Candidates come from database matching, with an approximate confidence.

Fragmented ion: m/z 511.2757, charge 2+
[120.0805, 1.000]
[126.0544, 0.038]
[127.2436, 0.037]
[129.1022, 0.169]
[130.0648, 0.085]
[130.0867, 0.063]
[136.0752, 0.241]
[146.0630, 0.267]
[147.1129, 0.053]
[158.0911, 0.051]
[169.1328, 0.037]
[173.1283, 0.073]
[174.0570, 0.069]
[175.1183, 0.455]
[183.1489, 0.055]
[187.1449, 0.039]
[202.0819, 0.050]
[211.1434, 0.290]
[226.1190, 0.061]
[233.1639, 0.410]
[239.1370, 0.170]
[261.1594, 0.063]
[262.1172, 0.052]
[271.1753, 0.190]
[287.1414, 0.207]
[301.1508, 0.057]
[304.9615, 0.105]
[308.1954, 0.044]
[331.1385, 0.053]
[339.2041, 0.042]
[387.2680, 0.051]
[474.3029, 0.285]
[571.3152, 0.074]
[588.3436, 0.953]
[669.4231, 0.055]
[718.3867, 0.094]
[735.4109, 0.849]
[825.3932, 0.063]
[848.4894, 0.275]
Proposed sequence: (ac)-MLFNSVLR
Confidence in the match: almost certain
Could also be: none
Theoretical neutral mass: 1020.5426 Da | Matched intensity: 75% | Protein's organism: Mus musculus | Order not shown by the fragments: V6-L7
Peak labels: 120.0805 -> immonium F | 588.3436 -> y5 | 735.4109 -> y6 | 175.1183 -> y1 | 233.1639 -> internal-LF-CO | 474.3029 -> y4 | 848.4894 -> y7 | 146.0630 -> a1 | 287.1414 -> b2 | 271.1753 -> y2-NH3 | 718.3867 -> y6-NH3 | 571.3152 -> y5-NH3 | 174.0570 -> b1 | 261.1594 -> internal-LF | 301.1508 -> internal-NSV | 262.1172 -> internal-FN | 387.2680 -> y3 | 158.0911 -> y1-NH3 | 202.0819 -> internal-NS

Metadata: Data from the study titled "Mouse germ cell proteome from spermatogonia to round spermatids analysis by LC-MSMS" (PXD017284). This sample is of Mus musculus origin. Recorded for this sample: material: male germ cells; fraction: fraction 5. For digestion, trypsin was used. Fragmentation was carried out by HCD, with Q Exactive HF as the instrument.